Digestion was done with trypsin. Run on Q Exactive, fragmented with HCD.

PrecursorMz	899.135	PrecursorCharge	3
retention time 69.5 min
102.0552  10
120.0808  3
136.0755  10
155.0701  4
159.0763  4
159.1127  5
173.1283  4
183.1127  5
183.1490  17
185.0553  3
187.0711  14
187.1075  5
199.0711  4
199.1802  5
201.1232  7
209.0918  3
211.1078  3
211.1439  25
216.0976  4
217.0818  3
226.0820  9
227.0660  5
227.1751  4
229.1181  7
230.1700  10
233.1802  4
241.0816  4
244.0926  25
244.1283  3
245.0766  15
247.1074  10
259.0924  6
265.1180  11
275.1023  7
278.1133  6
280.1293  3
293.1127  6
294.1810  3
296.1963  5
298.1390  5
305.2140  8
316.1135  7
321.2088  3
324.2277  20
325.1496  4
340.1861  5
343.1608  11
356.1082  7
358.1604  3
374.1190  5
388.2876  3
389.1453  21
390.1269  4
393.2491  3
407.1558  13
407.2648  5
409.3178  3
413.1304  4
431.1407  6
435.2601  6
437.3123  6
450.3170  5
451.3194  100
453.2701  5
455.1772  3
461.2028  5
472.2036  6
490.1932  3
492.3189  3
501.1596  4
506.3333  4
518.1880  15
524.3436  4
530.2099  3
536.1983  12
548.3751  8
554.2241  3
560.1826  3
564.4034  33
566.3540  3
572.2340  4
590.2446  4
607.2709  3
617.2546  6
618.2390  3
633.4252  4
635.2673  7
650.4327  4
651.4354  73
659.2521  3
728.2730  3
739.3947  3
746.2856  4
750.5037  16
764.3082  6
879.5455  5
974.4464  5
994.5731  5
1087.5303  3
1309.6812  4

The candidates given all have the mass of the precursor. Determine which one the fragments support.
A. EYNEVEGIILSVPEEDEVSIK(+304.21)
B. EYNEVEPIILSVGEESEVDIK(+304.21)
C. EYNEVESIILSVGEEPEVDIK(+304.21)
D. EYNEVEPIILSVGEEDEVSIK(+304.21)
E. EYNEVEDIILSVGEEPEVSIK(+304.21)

Which one? D, EYNEVEPIILSVGEEDEVSIK(+304.21). Looking at matched b and y ions, we get 11 for A, 11 for B, 7 for C, 14 for D and 11 for E.

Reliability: 99%
Fragment matches: y1 (451.3194); y3 (651.4354); y2 (564.4034); int NE (244.0926); int PI (211.1439); b3-H2O (389.1453); int PII (324.2277); int PI-CO (183.1490); y4 (750.5037); int ED (245.0766); b4-H2O (518.1880); int GE (187.0711); b3 (407.1558); b4 (536.1983); a2 (265.1180); int NEV (343.1608); Y immonium (136.0755); a1 (102.0552); int NE-H2O (226.0820); tag ion (305.2140); int LS (201.1232); b2-H2O (275.1023); int EV (229.1181); b5 (635.2673); int GEE (316.1135); int EED-H2O (356.1082); int PIIL (437.3123); b2 (293.1127); int GEED (431.1407); b6 (764.3082); int NEVE (472.2036); int YN (278.1133); b5-H2O (617.2546); int EE (259.0924); int LS-H2O (183.1127); int SV-CO (159.1127); int ED-H2O (227.0660); int EED (374.1190); int SV (187.1075); y6 (994.5731); int EPI (340.1861); int EPII (453.2701); b8 (974.4464); y5 (879.5455); int II-CO (199.1802); int II (227.1751); int EE-H2O (241.0816); y9 (1309.6812); int GE-CO (159.0763); y3-H2O (633.4252); int PIILS (524.3436); int NE-CO (216.0976); int LS-CO (173.1283); b3-NH3 (390.1269); int NEV-H2O (325.1496); int ED-CO (217.0818); y11-H2O(2+) (739.3947); int SVG (244.1283); b5-NH3 (618.2390); int EV-H2O (211.1078); int EVE (358.1604); b9 (1087.5303); a5 (607.2709)